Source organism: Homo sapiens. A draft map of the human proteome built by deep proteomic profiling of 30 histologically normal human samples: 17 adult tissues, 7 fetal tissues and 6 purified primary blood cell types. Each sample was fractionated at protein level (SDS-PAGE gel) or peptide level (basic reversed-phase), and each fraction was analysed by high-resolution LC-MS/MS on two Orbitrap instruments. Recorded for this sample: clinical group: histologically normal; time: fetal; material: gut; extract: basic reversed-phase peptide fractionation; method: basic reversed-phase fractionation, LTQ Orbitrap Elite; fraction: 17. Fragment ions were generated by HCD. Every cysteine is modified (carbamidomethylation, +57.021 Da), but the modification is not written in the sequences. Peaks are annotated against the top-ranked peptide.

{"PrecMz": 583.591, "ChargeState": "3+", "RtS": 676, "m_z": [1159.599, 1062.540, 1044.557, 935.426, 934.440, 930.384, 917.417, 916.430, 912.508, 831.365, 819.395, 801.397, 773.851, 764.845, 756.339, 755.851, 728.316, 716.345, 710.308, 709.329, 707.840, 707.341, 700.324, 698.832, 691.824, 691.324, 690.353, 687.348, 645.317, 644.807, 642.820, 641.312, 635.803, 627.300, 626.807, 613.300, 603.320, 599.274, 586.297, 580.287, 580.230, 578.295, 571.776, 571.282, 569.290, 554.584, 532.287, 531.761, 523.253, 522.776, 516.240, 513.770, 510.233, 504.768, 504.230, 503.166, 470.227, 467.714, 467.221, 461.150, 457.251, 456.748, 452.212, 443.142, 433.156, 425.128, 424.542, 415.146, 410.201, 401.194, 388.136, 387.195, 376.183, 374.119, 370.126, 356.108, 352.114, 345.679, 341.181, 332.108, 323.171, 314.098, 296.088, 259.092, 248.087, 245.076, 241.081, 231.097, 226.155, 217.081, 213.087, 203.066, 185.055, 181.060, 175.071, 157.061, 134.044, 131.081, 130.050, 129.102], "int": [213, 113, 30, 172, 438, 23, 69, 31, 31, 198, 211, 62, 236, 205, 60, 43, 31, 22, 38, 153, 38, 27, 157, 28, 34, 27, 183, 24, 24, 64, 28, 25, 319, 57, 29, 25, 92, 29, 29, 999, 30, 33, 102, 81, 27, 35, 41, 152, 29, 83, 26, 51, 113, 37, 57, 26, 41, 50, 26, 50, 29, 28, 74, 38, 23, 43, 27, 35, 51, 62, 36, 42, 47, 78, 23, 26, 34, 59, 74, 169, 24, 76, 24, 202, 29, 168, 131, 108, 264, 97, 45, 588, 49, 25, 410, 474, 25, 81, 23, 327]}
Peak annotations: 134.044 y1, 248.087 y2, 376.183 y3, 532.287 y4, 603.320 y5, 690.353 y6, 345.679 y6²⁺, 819.395 y7, 410.201 y7²⁺, 467.714 y8²⁺, 531.761 y9²⁺, 580.287 y10²⁺, 644.807 y11²⁺, 709.329 y12²⁺, 773.851 y13²⁺, 516.240 y13³⁺, 831.365 y14²⁺, 203.066 b2, 332.108 b3, 461.150 b4, 586.297 y5-NH3, 401.194 y7-H2O²⁺, 523.253 y9-NH3²⁺, 571.282 y10-H2O²⁺, 571.776 y10-NH3²⁺, 635.803 y11-H2O²⁺, 700.324 y12-H2O²⁺, 764.845 y13-H2O²⁺, 185.055 b2-H2O, 314.098 b3-H2O, 443.142 b4-H2O, 175.071 a2, 433.156 a4, 217.081 internal ES, 226.155 internal PK, 231.097 internal EE-CO, 241.081 internal EE-H2O, 245.076 internal DE, 259.092 internal EE, 341.181 internal PKD, 356.108 internal DEE-H2O, 370.126 internal EEE-H2O, 374.119 internal DEE, 388.136 internal EEE, 470.227 internal EPKD
Candidates:
  SDEEEPKDESARKND: 0.99
Formula: C68H109N21O33
Explained intensity: 63%
Cleavages seen: 14 of 14
Order taken from the database: none